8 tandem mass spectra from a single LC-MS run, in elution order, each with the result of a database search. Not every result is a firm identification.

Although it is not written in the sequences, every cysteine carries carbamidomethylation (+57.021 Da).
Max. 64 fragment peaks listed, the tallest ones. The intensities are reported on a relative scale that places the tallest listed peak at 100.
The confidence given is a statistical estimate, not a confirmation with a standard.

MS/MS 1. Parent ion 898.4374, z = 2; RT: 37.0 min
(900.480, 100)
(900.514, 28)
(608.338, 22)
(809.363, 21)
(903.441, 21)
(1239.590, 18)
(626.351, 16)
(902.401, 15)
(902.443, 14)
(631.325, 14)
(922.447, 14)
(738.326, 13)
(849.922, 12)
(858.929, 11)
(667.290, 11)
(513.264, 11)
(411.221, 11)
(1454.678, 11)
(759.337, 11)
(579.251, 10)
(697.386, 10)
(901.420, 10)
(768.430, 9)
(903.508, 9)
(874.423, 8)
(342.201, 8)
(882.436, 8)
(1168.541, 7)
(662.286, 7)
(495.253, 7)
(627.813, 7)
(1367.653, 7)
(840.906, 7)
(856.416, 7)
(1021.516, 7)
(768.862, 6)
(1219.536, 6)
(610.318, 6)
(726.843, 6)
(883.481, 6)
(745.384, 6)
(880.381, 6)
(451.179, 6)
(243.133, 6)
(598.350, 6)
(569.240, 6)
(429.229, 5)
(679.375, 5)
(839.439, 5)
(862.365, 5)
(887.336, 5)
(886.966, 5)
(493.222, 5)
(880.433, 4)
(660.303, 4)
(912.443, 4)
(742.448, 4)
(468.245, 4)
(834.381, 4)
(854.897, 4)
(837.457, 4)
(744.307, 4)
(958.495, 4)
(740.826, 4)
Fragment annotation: no assignments
Best match: none found
Precursor neutral mass: 1794.860 Da

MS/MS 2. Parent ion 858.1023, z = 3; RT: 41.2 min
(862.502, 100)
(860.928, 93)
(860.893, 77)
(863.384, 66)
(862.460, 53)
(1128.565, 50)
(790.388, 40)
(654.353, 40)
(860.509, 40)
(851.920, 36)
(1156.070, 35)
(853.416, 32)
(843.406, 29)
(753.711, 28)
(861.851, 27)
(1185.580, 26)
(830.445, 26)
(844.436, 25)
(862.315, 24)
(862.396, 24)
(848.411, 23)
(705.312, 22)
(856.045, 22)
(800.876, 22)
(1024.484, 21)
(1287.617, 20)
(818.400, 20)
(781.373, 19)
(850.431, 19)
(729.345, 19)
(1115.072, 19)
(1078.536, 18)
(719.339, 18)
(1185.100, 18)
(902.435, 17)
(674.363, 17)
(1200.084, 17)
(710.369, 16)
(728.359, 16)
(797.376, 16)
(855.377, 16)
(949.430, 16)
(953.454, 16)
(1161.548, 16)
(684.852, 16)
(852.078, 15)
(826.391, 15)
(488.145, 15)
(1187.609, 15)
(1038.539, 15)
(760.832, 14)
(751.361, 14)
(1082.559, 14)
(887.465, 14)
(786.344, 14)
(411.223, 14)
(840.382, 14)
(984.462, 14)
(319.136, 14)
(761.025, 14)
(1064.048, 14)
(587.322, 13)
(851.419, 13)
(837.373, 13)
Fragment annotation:
y5+	587.322
b6-H2O+	719.339
y8+	830.445
y9+	887.465
b8-NH3+	949.430
y21++	1082.559
y22++	1156.070
Best match: FIM[+15.9949]DTIQTHPTQAALGGSVGNLQR as its M+1 isotope
ID confidence: leaning
Not ruled out: none
Precursor neutral mass: 2571.285 Da (M+1 peak)

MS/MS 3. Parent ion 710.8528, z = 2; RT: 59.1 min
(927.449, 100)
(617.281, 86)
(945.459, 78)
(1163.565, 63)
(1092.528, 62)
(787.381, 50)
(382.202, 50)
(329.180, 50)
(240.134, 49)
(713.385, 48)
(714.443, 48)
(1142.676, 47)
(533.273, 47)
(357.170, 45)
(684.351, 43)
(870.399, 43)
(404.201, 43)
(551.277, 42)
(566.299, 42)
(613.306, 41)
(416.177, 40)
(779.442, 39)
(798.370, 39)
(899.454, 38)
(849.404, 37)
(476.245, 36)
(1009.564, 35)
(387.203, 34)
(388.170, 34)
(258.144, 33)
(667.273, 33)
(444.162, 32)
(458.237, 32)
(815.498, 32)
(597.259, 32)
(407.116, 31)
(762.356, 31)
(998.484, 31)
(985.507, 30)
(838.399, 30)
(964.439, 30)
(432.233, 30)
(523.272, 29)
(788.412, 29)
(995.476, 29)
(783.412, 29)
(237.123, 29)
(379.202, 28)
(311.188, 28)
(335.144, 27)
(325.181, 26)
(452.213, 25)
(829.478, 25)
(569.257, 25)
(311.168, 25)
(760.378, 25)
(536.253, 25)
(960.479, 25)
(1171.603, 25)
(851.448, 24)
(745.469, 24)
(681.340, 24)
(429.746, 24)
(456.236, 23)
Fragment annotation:
y2+	237.123
b3-H2O+	240.134
b3+	258.144
b4-H2O+	311.168
b4+	329.180
b5-H2O+	458.237
b5+	476.245
y5+	617.281
y7+	787.381
y9-H2O+	927.449
y9+	945.459
y10+	1092.528
y11+	1163.565
Best match: GTVAFSAGLHGWAF
ID confidence: fairly confident
Not ruled out: none
Cleavages seen: 6 of 13; Precursor neutral mass: 1419.691 Da

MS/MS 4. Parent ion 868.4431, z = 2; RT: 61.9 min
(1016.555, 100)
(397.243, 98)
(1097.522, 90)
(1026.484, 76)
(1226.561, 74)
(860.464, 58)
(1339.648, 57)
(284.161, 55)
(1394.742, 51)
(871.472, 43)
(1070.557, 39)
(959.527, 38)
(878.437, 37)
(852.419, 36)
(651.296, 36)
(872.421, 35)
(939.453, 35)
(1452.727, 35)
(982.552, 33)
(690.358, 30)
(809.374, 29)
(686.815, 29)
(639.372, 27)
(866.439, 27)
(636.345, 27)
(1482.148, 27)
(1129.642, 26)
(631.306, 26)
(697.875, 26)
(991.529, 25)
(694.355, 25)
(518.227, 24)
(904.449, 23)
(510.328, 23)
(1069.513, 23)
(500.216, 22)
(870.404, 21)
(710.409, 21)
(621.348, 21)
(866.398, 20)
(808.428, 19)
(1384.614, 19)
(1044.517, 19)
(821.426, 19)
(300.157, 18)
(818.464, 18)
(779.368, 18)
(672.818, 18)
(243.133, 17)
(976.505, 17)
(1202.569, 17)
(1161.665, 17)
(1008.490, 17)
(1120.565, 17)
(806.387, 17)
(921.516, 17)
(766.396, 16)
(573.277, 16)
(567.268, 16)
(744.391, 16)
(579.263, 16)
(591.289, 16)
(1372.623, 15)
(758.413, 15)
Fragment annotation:
b2+	284.161
b3+	397.243
b4+	510.328
y5+	636.345
b5+	639.372
b6+	710.409
y7+	852.419
y8+	939.453
y9+	1026.484
y10+	1097.522
y11+	1226.561
y12+	1339.648
y13+	1452.727
Best match: [+42.0106]-LQLLEASSSEFNVTR
ID confidence: fairly confident
Not ruled out: none
Cleavages seen: 8 of 14; Precursor neutral mass: 1734.872 Da

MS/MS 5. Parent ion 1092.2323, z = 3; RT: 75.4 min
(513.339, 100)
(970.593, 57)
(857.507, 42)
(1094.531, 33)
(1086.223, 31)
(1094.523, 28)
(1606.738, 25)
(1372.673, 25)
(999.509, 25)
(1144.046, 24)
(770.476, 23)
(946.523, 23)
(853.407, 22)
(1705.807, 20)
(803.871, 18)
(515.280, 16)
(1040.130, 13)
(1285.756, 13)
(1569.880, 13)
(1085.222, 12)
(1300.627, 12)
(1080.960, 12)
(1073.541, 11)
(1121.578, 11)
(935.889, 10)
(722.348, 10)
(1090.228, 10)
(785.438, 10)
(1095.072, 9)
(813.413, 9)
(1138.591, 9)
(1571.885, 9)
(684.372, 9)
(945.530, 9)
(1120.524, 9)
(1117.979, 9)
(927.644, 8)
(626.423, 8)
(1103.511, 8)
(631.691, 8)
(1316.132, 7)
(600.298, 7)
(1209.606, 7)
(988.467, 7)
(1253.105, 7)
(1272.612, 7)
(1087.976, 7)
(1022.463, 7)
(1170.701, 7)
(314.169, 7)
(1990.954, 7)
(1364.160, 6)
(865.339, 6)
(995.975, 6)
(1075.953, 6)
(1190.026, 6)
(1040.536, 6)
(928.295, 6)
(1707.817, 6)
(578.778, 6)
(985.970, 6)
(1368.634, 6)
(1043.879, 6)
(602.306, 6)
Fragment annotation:
y5+	513.339
y6+	626.423
b6+	684.372
y8+	770.476
y16++	785.438
b7+	813.413
y9+	857.507
y10+	970.593
b9+	999.509
precursor-H2O+++	1086.223
y23++	1138.591
y12+	1170.701
b13-H2O+	1368.634
y16+	1569.880
b15+	1606.738
b16+	1705.807
b19+	1990.954
Best match: VPWSTLESVGDQSGYVN[+0.9840]GINTVLSGSIPVLGK
ID confidence: tentative
Not ruled out: VPWSTLESVGDQSGYVNGIN[+0.9840]TVLSGSIPVLGK [tentative]
The fragments leave the site open.
Precursor neutral mass: 3273.675 Da

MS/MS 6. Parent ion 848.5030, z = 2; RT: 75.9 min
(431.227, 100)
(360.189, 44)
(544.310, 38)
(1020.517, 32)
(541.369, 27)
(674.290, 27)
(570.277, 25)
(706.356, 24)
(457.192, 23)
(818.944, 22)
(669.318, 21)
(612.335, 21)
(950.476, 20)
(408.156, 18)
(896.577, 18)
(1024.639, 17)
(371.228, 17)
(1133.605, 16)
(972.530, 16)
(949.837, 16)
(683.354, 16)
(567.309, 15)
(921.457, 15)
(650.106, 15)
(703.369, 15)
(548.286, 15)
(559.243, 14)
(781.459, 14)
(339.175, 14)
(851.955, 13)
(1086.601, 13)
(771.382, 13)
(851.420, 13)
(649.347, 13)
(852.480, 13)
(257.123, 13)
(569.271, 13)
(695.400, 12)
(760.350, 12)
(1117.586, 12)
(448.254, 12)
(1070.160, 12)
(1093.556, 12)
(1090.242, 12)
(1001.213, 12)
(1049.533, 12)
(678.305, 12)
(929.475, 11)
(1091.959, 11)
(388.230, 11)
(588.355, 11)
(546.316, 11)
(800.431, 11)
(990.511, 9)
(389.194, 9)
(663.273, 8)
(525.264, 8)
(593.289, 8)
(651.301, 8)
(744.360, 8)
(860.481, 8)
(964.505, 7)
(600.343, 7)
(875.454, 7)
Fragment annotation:
b3+	360.189
b4+	431.227
y5+	541.369
b5+	544.310
b7+	800.431
y8+	896.577
b8+	929.475
y9+	1024.639
Best match: [+26.0157]-VYAAIQQELLPILAK
ID confidence: fairly confident
Not ruled out: none
Cleavages seen: 7 of 14; Precursor neutral mass: 1694.991 Da

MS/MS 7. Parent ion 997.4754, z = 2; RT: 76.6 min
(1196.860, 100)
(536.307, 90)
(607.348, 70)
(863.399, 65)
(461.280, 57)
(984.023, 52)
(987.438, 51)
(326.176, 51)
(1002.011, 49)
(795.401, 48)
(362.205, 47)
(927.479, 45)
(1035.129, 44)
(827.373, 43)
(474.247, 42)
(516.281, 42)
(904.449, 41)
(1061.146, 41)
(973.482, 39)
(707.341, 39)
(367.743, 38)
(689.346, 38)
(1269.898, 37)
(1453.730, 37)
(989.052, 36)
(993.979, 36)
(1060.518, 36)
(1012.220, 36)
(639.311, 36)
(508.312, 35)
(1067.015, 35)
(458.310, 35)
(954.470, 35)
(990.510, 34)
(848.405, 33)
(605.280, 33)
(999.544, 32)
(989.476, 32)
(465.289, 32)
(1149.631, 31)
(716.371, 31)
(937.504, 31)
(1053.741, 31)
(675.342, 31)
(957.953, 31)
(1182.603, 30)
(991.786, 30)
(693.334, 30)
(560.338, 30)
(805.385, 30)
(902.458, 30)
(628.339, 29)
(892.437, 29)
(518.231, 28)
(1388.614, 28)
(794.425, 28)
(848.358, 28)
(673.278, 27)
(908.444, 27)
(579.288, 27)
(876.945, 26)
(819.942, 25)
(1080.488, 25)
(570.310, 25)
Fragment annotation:
b3+	326.176
a5+	508.312
b5+	536.307
y4+	579.288
b6+	607.348
y5+	693.334
y14++	863.399
b8+	908.444
y7+	987.438
Best match: [+26.0157]-LEGPIAWDVMYNFEQR
ID confidence: fairly confident
Not ruled out: none
Cleavages seen: 8 of 15; Precursor neutral mass: 1992.936 Da

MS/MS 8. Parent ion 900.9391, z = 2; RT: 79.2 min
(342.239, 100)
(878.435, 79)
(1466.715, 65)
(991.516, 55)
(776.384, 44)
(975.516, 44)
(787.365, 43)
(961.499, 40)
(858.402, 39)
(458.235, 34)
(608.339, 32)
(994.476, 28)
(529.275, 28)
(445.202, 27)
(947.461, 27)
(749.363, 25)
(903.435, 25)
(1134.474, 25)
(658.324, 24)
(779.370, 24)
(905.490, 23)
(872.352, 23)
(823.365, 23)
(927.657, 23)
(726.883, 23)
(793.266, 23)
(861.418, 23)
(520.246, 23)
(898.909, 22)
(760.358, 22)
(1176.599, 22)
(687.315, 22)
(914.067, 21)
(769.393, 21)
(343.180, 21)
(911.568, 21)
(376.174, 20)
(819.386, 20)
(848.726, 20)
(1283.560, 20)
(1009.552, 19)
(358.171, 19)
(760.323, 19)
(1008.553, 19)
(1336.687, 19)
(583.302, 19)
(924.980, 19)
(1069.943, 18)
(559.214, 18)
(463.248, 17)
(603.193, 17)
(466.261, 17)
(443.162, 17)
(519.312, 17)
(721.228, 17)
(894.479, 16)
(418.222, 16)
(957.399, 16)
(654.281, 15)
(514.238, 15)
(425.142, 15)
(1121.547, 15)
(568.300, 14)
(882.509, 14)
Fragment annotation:
y3+	342.239
b5+	458.235
b6+	529.275
b7+	658.324
b8+	787.365
b9+	858.402
b11+	1134.474
Best match: [+26.0157]-VGGFAAEEAM[+15.9949]EDPIPIL
ID confidence: tentative
Not ruled out: none
Precursor neutral mass: 1799.864 Da

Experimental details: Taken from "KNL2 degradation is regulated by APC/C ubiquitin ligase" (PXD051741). Species sampled: Arabidopsis thaliana. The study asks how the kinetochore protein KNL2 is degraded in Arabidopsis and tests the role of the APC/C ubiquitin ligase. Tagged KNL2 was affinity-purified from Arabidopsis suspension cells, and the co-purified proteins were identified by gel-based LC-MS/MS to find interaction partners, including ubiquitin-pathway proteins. GS-tagged KNL2 was affinity-purified on IgG magnetic beads from PSB-D cell extracts, separated by SDS-PAGE, and the gel lanes were sliced and digested in-gel with trypsin. Peptides were run on a C18 nanoLC coupled to a maXis plus UHR-QTOF with DDA and CID. The sample was digested using trypsin. Measurements were performed with maXis as the instrument.